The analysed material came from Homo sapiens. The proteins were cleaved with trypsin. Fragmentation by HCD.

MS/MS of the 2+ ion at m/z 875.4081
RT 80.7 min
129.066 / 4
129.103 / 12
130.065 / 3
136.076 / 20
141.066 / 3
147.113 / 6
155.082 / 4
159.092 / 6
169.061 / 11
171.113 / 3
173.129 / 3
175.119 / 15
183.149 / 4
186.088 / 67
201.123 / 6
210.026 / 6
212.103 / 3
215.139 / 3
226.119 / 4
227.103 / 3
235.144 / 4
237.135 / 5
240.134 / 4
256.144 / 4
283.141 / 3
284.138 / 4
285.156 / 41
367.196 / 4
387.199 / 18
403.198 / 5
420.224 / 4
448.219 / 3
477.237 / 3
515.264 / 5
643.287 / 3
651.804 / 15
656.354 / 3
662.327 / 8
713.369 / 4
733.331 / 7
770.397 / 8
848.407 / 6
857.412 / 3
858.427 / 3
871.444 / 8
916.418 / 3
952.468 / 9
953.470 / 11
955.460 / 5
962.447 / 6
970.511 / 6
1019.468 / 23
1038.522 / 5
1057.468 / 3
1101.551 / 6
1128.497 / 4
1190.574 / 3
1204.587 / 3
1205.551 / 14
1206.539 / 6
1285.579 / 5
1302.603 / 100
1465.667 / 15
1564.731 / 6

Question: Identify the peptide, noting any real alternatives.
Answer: GQVYPWGNWFQPN(deam)R
Chance of being right: 99%

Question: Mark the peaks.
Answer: y(10)+ = 1302.60 | b(2)+ = 186.09 | b(3)+ = 285.16 | y(8)+ = 1019.47 | imm(Y) = 136.08 | y(3)+ = 387.20 | y(10)++ = 651.80 | y(1)+ = 175.12 | y(11)+ = 1465.67 | y(9)+ = 1205.55 | b(2)-NH3+ = 169.06 | y(5)+ = 662.33 | y(11)++ = 733.33 | y(6)+ = 848.41 | imm(W) = 159.09 | y(12)+ = 1564.73 | y(7)+ = 962.45 | y(10)-NH3+ = 1285.58 | a(4)+ = 420.22 | internal-QP = 226.12 | internal-PW-CO = 256.14 | internal-PW = 284.14 | b(4)+ = 448.22 | y(10)-NH3++ = 643.29

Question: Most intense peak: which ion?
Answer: That peak, m/z 1302.603, is y(10)+: the last 10 residues (PWGNWFQPNR), charge 1+.